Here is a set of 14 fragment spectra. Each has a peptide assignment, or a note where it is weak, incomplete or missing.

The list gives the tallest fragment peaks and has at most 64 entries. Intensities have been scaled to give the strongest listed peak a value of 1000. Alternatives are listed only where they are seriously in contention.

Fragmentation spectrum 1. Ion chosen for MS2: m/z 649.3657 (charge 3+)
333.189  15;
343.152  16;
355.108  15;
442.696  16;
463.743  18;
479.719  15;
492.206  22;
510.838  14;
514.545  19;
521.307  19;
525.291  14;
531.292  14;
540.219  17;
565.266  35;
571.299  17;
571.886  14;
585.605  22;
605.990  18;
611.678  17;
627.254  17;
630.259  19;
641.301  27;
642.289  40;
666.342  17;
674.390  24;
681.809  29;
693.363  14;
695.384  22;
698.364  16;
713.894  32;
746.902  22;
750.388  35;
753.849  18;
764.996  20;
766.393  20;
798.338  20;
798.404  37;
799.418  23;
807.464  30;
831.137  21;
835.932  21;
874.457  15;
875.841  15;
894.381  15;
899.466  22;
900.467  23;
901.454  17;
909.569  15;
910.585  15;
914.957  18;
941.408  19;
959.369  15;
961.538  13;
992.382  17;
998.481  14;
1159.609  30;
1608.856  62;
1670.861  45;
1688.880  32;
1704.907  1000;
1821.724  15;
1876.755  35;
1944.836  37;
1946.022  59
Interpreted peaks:
| m/z | ion |
|---|---|
| 521.31 | y(4) |
| 798.40 | y(6) |
| 899.47 | y(7) |
| 1159.61 | y(9) |
| 1704.91 | y(14) |
| 674.39 | b(6) |
| 571.30 | y(9)-H2O++ |
| 746.90 | y(12)-H2O++ |
| 900.47 | y(7) isotope |
Candidate sequences:
* LKPPTHLFLTNYNLFK | toss-up

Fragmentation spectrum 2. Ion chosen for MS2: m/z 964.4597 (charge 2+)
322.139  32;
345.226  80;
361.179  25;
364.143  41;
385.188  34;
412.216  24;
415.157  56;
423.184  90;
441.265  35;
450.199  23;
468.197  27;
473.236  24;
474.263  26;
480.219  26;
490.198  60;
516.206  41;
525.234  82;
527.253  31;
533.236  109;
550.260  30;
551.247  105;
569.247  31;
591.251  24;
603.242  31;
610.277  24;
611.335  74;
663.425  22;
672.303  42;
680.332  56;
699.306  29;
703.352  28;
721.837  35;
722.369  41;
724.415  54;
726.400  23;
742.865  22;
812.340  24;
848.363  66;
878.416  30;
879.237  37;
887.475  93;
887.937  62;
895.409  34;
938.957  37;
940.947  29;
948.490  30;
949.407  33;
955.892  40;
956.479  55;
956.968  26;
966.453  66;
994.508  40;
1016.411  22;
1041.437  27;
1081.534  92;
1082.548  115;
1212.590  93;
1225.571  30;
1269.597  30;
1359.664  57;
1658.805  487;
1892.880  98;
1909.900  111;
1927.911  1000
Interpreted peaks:
| m/z | ion |
|---|---|
| 345.23 | y(3) |
| 474.26 | y(4) |
| 611.34 | y(5) |
| 724.42 | y(6) |
| 887.48 | y(7) |
| 1081.53 | y(9) |
| 1212.59 | y(10) |
| 1359.66 | y(11) |
| 680.33 | y(11)++ |
| 1658.81 | y(14) |
| 569.25 | b(5) |
| 1041.44 | b(9) |
| 878.42 | y(15)-NH3++ |
| 450.20 | b(4)-H2O |
| 551.25 | b(5)-H2O |
| 699.31 | b(6)-NH3 |
| 1927.91 | precursor |
Candidate sequences:
* (+26.02)-ENPTTFMGHYLHEVAR | very likely
Theoretical neutral mass: 1926.9047 Da; Taxon: Mus musculus

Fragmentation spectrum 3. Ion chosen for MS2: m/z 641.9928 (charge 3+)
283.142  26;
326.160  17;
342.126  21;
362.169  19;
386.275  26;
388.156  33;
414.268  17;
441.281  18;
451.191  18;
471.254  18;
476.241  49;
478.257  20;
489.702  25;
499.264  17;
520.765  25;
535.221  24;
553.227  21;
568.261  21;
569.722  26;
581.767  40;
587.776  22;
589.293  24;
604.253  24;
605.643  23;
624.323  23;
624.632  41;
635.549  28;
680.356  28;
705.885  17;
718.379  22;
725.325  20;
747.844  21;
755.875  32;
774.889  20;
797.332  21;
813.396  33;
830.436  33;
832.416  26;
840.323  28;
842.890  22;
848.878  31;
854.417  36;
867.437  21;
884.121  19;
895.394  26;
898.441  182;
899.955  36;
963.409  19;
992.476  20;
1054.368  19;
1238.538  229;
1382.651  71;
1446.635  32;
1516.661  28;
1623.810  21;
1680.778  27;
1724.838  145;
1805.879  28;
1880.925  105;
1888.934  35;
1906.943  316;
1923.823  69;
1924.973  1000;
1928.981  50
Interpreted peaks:
| m/z | ion |
|---|---|
| 476.24 | y(4) |
| 718.38 | y(6) |
| 832.42 | y(7) |
| 1382.65 | y(12) |
| 1623.81 | y(14) |
| 1724.84 | y(15) |
| 898.44 | y(16)++ |
| 414.27 | b(4) |
| 854.42 | y(15)-NH3++ |
| 386.28 | a(4) |
Candidate sequences:
* KATLQAEQLSNELATER and a sodium ion in place of a proton (+21.982 Da), position not fixed by the fragments | very likely
Taxon: Mus musculus

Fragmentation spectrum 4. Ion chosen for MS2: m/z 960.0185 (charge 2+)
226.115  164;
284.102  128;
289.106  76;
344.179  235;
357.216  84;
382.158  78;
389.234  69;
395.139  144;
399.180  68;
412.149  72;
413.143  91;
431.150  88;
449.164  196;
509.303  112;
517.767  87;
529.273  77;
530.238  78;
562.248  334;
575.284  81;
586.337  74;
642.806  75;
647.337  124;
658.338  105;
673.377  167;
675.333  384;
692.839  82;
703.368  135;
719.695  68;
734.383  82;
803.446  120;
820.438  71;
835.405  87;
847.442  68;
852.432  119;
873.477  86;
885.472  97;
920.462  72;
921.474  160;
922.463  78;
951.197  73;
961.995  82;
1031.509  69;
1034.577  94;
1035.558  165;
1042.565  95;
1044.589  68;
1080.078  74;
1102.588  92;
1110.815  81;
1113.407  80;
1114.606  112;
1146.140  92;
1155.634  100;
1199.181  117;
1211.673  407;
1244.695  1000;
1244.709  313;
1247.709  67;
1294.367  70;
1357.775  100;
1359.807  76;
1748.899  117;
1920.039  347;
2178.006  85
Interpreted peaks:
| m/z | ion |
|---|---|
| 921.47 | y(7) |
| 1244.70 | y(10) |
| 1357.78 | y(11) |
| 449.16 | b(3) |
| 562.25 | b(4) |
| 675.33 | b(5) |
| 885.47 | b(7) |
| 431.15 | b(3)-H2O |
| 647.34 | a(5) |
| 344.18 | internal TEL |
Candidate sequences:
* W(+31.99)TELLPLIQQYEVVR | toss-up

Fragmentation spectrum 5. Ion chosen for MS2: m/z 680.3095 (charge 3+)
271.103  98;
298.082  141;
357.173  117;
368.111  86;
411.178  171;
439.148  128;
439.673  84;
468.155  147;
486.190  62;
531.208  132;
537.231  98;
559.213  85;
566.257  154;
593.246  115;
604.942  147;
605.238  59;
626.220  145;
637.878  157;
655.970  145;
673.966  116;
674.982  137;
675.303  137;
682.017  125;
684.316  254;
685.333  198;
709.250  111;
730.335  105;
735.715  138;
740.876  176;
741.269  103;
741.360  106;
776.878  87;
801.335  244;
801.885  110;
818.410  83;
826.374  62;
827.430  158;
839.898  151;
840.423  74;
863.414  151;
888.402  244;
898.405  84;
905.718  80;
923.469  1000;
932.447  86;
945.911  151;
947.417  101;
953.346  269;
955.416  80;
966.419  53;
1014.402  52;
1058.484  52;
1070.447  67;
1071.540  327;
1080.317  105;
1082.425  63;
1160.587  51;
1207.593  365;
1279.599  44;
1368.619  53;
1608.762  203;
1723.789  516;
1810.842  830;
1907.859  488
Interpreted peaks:
| m/z | ion |
|---|---|
| 566.26 | y(4) |
| 923.47 | y(7) |
| 1207.59 | y(9) |
| 684.32 | y(10)++ |
| 1608.76 | y(13) |
| 1723.79 | y(14) |
| 1810.84 | y(15) |
| 559.21 | b(7) |
| 1907.86 | y(16)-NH3 |
| 357.17 | internal N(+0.98)GAL |
| 411.18 | internal LC(+57.02)H |
Candidate sequences:
* GGNSN(+0.98)GALC(+57.02)HFPFLYNNR | toss-up
* GGN(+0.98)SNGALC(+57.02)HFPFLYNNR | long shot

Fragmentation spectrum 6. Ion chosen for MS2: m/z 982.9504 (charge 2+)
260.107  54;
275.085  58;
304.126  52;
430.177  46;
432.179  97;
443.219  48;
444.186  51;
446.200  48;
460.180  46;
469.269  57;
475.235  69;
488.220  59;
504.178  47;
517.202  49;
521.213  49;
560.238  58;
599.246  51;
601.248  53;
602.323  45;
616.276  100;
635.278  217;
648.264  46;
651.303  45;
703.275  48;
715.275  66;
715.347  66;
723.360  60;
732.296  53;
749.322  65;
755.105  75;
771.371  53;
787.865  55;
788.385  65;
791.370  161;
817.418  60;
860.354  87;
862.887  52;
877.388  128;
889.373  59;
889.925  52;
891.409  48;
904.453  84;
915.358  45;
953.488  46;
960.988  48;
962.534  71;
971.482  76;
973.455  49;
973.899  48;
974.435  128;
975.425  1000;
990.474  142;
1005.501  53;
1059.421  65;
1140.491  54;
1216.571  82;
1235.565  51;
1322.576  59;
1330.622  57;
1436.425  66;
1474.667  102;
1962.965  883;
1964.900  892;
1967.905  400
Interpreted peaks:
| m/z | ion |
|---|---|
| 975.43 | y(8) |
| 488.22 | y(8)++ |
| 1216.57 | y(10) |
| 1330.62 | y(11) |
| 787.87 | y(13)++ |
| 635.28 | b(5) |
| 749.32 | b(6) |
| 877.39 | b(7) |
| 990.47 | b(8) |
| 732.30 | b(6)-NH3 |
| 860.35 | b(7)-NH3 |
| 973.46 | b(8)-NH3 |
| 974.44 | precursor-NH3++ |
| 1964.90 | precursor |
Candidate sequences:
* FN(+0.98)QMLNQIPNDYHSSR | toss-up
* FNQ(+0.98)MLNQIPNDYHSSR | long shot

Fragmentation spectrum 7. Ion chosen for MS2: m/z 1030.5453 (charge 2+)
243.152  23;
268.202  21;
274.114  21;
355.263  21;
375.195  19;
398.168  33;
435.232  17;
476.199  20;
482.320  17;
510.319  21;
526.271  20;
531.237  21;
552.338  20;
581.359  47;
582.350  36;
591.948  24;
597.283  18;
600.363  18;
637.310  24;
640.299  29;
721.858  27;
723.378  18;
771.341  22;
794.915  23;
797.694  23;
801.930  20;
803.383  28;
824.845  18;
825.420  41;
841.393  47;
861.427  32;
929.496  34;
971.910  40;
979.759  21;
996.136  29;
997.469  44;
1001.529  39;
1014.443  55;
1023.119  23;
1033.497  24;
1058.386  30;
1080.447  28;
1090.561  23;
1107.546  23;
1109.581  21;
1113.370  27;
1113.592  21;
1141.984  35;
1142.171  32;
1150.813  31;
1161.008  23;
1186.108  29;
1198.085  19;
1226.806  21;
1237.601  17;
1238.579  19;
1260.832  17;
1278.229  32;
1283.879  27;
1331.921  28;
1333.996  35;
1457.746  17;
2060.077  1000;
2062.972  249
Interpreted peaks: nothing assigned
Candidate sequences: none found

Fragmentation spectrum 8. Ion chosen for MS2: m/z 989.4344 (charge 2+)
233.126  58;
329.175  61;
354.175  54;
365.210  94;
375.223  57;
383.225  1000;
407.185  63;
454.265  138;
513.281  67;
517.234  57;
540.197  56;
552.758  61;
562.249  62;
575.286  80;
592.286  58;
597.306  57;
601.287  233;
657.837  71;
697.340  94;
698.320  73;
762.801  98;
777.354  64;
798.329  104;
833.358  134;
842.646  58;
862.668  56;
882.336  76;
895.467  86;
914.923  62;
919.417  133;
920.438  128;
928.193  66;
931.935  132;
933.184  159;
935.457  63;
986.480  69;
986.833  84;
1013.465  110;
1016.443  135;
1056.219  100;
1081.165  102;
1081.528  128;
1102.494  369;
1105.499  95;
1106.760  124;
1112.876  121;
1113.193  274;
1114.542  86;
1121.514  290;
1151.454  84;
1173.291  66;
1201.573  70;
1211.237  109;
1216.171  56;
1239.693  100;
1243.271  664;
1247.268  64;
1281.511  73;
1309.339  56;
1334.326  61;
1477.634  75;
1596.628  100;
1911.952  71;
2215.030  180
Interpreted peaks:
| m/z | ion |
|---|---|
| 383.23 | y(4) |
| 454.27 | y(5) |
| 697.34 | y(7) |
| 833.36 | b(7) |
| 1281.51 | b(11) |
| 540.20 | b(5)-NH3 |
Candidate sequences:
* NPTDEYLDAMMNEAPGPI | toss-up

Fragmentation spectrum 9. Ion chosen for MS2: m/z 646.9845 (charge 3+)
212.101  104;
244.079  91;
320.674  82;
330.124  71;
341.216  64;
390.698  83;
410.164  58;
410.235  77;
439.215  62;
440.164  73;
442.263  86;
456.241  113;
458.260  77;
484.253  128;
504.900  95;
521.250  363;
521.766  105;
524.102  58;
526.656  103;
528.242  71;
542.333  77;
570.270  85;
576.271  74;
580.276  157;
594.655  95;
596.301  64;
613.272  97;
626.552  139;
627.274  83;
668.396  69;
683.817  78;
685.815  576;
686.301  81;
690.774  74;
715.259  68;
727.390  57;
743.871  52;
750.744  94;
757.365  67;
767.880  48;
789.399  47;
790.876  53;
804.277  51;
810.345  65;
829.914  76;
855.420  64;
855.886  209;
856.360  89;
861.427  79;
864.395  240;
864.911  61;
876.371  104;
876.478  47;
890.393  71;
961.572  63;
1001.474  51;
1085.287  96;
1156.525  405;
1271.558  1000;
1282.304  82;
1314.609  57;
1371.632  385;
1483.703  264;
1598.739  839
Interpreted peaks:
| m/z | ion |
|---|---|
| 521.25 | y(10)++ |
| 1156.53 | y(11) |
| 1271.56 | y(12) |
| 685.82 | y(13)++ |
| 1483.70 | y(14) |
| 1598.74 | y(15) |
| 576.27 | y(16)+++ |
| 341.22 | b(3) |
| 456.24 | b(4) |
| 668.40 | b(6) |
| 484.25 | y(5)-NH3 |
| 320.67 | y(6)-NH3++ |
| 627.27 | y(12)-H2O++ |
| 790.88 | y(15)-H2O++ |
| 439.22 | b(4)-NH3 |
Candidate sequences:
* VLQDLVN(+0.98)DGPDDRPAGTR | very likely
Theoretical neutral mass: 1937.9443 Da; Taxon: Mus musculus

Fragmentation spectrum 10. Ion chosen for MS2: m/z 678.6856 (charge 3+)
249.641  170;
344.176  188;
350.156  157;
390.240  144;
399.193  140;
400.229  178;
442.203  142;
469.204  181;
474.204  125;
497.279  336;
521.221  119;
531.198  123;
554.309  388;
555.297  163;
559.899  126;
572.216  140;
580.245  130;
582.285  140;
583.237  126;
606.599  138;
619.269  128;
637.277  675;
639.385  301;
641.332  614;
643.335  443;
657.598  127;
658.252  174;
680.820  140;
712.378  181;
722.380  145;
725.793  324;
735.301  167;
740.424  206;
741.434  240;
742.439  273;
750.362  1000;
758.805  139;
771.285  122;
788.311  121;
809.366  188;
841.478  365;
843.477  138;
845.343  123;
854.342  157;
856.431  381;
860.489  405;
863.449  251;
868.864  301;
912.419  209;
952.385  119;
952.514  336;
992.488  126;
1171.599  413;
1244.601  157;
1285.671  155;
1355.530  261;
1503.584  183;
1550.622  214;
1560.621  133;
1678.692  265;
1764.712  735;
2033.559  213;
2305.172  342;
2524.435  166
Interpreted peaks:
| m/z | ion |
|---|---|
| 639.39 | y(5) |
| 740.42 | y(6) |
| 841.48 | y(7) |
| 1171.60 | y(10) |
| 637.28 | b(5) |
| 750.36 | b(6) |
| 863.45 | b(7) |
| 952.51 | y(8)-NH3 |
| 619.27 | b(5)-H2O |
| 390.24 | internal YLI |
| 469.20 | internal TTEH |
| 521.22 | internal DEYL |
Candidate sequences:
* TKDEYLIN(+0.98)SQTTEHIIK | toss-up
* TKDEYLINSQ(+0.98)TTEHIIK | long shot
Taxon: Mus musculus

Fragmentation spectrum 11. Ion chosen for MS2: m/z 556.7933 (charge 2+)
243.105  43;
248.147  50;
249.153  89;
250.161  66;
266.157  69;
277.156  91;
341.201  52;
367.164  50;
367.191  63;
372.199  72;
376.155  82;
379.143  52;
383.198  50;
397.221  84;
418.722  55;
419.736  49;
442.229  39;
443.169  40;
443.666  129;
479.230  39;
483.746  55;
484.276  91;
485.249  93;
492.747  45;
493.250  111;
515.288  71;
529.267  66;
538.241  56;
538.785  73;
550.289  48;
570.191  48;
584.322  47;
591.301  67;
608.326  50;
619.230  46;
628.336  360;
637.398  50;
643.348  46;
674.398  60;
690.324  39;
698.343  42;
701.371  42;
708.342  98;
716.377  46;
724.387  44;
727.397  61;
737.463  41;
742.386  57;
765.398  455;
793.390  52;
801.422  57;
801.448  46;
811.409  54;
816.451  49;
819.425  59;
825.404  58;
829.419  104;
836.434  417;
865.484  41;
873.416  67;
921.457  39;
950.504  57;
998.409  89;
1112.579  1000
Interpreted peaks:
| m/z | ion |
|---|---|
| 529.27 | y(5) |
| 628.34 | y(6) |
| 765.40 | y(7) |
| 383.20 | y(7)++ |
| 836.43 | y(8) |
| 418.72 | y(8)++ |
| 277.16 | b(2) |
| 485.25 | b(4) |
| 584.32 | b(5) |
| 742.39 | b(7) |
| 829.42 | b(8) |
| 483.75 | b(9)++ |
| 819.43 | y(8)-NH3 |
| 724.39 | b(7)-H2O |
| 811.41 | b(8)-H2O |
| 801.42 | a(8) |
| 1112.58 | precursor |
Candidate sequences:
* YLAHVASSHK | near certain
Theoretical neutral mass: 1111.5774 Da; Cleavage: one end was not made by the enzyme

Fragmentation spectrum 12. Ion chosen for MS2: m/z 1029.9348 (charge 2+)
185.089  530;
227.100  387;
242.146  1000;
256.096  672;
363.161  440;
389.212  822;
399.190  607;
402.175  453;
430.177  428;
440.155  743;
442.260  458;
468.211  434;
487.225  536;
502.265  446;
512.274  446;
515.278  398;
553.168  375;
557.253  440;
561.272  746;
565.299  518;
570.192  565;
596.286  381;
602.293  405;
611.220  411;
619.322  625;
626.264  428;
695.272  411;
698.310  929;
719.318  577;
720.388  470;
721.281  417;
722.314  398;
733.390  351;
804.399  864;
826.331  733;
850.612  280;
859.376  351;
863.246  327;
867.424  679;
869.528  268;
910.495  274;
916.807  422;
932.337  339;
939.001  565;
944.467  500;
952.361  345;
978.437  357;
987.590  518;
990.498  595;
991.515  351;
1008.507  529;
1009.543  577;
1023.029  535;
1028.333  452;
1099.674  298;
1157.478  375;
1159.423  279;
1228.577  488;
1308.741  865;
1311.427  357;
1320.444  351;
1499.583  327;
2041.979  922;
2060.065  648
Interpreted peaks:
| m/z | ion |
|---|---|
| 561.27 | y(5) |
| 721.28 | y(6) |
| 242.15 | b(2) |
| 389.21 | b(3) |
| 619.32 | b(5) |
| 804.40 | b(7) |
| 602.29 | b(5)-NH3 |
Candidate sequences:
* LQFMVQGC(+57.02)ENMC(+57.02)PSMNL | likely

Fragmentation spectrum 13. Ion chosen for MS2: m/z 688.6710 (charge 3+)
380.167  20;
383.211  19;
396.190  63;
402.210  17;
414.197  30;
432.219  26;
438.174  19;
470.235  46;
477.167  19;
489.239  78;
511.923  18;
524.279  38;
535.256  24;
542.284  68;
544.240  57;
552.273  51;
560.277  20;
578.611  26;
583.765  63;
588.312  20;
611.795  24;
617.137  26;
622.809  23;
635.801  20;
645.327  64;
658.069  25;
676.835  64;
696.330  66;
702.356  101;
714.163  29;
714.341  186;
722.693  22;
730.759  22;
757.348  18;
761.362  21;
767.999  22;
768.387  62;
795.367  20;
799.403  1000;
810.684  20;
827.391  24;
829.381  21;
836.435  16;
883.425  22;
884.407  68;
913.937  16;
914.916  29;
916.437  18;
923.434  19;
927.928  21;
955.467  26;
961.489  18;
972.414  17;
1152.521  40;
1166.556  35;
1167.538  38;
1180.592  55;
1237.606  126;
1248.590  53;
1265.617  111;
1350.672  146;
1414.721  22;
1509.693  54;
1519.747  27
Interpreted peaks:
| m/z | ion |
|---|---|
| 432.22 | y(4) |
| 489.24 | y(5) |
| 588.31 | y(6) |
| 645.33 | y(7) |
| 702.36 | y(8) |
| 799.40 | y(9) |
| 542.28 | y(12)++ |
| 1180.59 | y(13) |
| 1237.61 | y(14) |
| 1350.67 | y(15) |
| 544.24 | b(6) |
| 714.34 | b(8) |
| 827.39 | b(9) |
| 414.20 | b(9)++ |
| 884.41 | b(10) |
| 1166.56 | b(13) |
| 583.77 | b(13)++ |
| 1265.62 | b(14) |
| 696.33 | b(8)-H2O |
| 1248.59 | b(14)-NH3 |
| 396.19 | internal P(+15.99)GPQ |
| 552.27 | internal P(+15.99)GPQGV |
Candidate sequences:
* GDKGDAGLP(+15.99)GPQGVPGGVGSP(+15.99)GR | likely

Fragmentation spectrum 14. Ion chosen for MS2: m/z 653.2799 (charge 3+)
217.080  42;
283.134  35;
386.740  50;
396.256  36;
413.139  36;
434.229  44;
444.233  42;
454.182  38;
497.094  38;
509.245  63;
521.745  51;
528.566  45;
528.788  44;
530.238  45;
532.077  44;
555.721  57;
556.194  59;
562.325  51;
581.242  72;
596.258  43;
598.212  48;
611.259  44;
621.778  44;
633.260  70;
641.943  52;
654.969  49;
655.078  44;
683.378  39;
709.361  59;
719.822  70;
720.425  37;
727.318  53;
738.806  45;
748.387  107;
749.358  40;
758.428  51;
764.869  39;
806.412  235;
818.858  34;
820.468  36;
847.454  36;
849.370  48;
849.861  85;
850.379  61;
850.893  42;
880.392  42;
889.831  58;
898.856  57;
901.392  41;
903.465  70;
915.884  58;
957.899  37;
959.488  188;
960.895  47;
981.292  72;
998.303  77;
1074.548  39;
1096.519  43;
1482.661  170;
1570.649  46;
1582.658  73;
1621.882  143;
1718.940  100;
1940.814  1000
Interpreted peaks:
| m/z | ion |
|---|---|
| 748.39 | y(7) |
| 847.45 | y(8) |
| 1482.66 | y(13) |
| 849.86 | y(15)++ |
| 998.30 | b(8) |
| 981.29 | b(8)-NH3 |
Candidate sequences:
* QMSEPEEELVTSTTPNK plus a calcium ion in place of two protons (+37.947 Da), site not determined | toss-up

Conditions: The sample comes from Mus musculus. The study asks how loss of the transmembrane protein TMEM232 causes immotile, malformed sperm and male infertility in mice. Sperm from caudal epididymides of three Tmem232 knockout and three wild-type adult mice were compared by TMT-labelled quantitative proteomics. For digestion, trypsin was used. Note that the instrument was timsTOF Pro. Fragments with a clear isotope pattern were recalculated as singly charged ions.